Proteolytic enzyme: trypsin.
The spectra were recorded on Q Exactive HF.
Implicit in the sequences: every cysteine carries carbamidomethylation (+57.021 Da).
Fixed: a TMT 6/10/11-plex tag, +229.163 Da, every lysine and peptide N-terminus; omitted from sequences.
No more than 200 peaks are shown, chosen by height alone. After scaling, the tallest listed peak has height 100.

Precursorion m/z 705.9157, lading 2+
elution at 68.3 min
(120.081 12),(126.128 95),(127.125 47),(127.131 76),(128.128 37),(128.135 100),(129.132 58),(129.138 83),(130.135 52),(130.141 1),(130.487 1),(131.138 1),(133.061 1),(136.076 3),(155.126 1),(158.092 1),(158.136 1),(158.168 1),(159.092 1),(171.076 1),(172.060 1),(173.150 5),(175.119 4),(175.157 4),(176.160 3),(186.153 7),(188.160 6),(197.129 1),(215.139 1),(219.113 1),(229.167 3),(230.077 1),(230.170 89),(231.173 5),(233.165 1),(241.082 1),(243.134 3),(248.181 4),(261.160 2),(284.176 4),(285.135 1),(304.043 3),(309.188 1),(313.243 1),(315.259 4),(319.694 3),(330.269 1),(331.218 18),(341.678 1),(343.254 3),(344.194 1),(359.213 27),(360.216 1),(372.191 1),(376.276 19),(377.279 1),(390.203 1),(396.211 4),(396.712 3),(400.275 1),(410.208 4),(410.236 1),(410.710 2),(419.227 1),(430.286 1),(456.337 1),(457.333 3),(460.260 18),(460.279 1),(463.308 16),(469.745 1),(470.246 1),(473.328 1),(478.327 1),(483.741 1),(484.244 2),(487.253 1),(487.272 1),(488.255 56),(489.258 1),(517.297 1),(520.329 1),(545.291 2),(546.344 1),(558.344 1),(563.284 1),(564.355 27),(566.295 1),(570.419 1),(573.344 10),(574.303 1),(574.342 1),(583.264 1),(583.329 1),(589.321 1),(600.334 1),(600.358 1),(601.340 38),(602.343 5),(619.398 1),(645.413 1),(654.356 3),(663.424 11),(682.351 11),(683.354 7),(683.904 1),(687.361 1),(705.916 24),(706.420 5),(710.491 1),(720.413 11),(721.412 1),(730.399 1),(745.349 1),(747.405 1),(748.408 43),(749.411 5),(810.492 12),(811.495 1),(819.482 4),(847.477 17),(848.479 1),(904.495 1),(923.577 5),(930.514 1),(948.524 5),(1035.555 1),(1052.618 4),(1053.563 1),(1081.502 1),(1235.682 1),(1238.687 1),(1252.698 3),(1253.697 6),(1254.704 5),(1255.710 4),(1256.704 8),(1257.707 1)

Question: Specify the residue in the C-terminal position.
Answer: K = lysine.

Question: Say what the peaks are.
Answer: y1 at 376.276, y2 at 463.308, y3 at 564.355, y4 at 663.424, y5 at 810.492, y6 at 923.577, y7 at 1052.618, b1 at 359.213, b2 at 488.255, b3 at 601.340, b4 at 748.408, b5 at 847.477, b6 at 948.524, b7 at 1035.555, y3-H2O at 546.344, y4-H2O at 645.413, b3-H2O at 583.329, b4-H2O at 730.399, b6-H2O at 930.514, a1 at 331.218, a2 at 460.260, a3 at 573.344, a4 at 720.413, a5 at 819.482, parent(2+) at 705.916, internal EL-CO at 215.139, internal LF-CO at 233.165, internal EL at 243.134, internal LF at 261.160, internal ELF-H2O at 372.191, internal ELF at 390.203, imm F at 120.081, whole tag at 230.170, tag reporter at 126.128, tag reporter at 127.125, tag reporter at 127.131, tag reporter at 128.128, tag reporter at 128.135, tag reporter at 129.132, tag reporter at 129.138, tag reporter at 130.135, tag reporter at 130.141, tag reporter at 131.138, whole tag+i at 231.173, b1+i at 360.216, y1+i at 377.279, b2+i at 489.258, b3+i at 602.343, parent(2+)+i at 706.420, a4+i at 721.412, b4+i at 749.411, y5+i at 811.495, b5+i at 848.479

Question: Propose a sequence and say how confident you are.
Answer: EELFVTSK (confidence 99%)

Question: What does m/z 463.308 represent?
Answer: The peak at m/z 463.308 belongs to y2, i.e. the last 2 residues (SK), charge 1+.

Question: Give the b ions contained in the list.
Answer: b1, b2, b3, b4, b5, b6 and b7.

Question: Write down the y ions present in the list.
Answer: y1, y2, y3, y4, y5, y6 and y7.